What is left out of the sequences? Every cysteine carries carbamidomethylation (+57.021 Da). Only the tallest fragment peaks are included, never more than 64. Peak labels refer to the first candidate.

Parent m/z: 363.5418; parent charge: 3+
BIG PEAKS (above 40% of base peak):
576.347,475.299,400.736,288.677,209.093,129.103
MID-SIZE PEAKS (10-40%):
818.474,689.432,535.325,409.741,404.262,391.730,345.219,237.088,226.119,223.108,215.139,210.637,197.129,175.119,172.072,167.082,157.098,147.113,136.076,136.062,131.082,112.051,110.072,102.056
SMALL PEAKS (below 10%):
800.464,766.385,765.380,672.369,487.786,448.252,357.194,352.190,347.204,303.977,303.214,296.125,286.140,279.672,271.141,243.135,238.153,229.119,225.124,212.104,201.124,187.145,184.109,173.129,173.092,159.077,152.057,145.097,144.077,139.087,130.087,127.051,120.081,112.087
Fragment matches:
147.113  y1 +K
303.214  y2 +R
404.262  y3 +T
475.299  y4 +A
238.153  y4^2
576.347  y5 +T
288.677  y5^2
689.432  y6 +L
345.219  y6^2
818.474  y7 +E
409.741  y7^2
487.786  y9^2 +GV
172.072  b2 +NG
271.141  b3 +V
129.103  y1-18
130.087  y1-17
279.672  y5-18^2
800.464  y7-18
400.736  y7-18^2
144.077  a2
145.097  internal-TA-28
157.098  internal-GV
173.092  internal-TA
187.145  internal-LT-28
197.129  internal-LT-18
201.124  internal-VE-28
215.139  internal-LT
225.124  internal-EL-18
229.119  internal-VE
243.135  internal-EL
286.140  internal-GVE
102.056  immonium E
112.087  immonium R-17
Best hit: NGVELTATRK (prob. 99%)
PTMs: none
Intensity explained: 60%
Protein: Neuroplastin (Nptn, P97300)
Neutral mass: 1087.604 Da

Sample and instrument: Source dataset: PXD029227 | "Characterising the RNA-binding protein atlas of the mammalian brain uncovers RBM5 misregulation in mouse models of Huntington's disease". Material from Mus musculus was analysed. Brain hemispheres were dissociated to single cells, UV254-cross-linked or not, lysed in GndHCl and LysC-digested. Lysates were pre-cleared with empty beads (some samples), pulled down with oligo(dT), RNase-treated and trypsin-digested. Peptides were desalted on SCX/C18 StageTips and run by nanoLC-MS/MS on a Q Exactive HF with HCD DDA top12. Sample conditions: material: brain hemisphere dissociated cells; genotype: wild type (R6/2 littermate); treatment: UV cross-linked (254 nm); extract: oligo(dT) pull-down of RNA-bound peptides; method: Q Exactive HF, C18 nanoLC, DDA. Protease used: trypsin. Fragmented by HCD.